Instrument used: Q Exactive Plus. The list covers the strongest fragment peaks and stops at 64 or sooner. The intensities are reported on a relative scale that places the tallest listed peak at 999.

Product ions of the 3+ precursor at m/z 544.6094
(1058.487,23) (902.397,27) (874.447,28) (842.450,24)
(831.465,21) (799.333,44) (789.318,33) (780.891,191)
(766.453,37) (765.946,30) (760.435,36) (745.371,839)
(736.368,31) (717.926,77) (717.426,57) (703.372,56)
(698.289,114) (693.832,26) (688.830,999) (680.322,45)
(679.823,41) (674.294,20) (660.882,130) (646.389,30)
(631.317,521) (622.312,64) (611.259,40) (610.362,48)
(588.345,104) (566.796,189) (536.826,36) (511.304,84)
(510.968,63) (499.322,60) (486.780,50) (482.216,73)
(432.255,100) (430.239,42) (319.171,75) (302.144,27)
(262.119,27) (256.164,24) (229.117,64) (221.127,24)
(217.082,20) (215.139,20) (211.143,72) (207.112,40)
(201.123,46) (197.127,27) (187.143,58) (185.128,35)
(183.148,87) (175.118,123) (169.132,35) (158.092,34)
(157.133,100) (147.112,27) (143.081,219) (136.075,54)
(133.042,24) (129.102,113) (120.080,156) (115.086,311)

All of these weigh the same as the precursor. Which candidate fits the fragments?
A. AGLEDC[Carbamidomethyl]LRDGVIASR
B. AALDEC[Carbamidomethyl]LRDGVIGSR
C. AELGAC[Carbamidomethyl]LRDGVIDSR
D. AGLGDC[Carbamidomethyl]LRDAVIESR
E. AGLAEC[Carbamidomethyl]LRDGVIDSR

The answer is B. The b and y ion matches total 3 for A, 14 for B, 3 for C, 2 for D and 2 for E.

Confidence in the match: very strong
Peak assignments:
| m/z | ion |
|---|---|
| 688.83 | y12²⁺ |
| 745.37 | y13²⁺ |
| 631.32 | y11²⁺ |
| 115.09 | a2 |
| 143.08 | b2 |
| 780.89 | y14²⁺ |
| 566.80 | y10²⁺ |
| 175.12 | y1 |
| 588.35 | y6 |
| 157.13 | int. AL-CO |
| 432.26 | y4 |
| 319.17 | y3 |
| 622.31 | y11-H2O²⁺ |
| 229.12 | int. LD |
| 703.37 | y7 |
| 486.78 | y9²⁺ |
| 201.12 | int. LD-CO |
| 680.32 | y12-NH3²⁺ |
| 430.24 | y8²⁺ |
| 679.82 | y12-H2O²⁺ |
| 185.13 | int. AL |
| 158.09 | y1-NH3 |
| 736.37 | y13-H2O²⁺ |
| 302.14 | y3-NH3 |
| 256.16 | b3 |
| 133.04 | C(cam) immonium |
| 842.45 | y8-NH3 |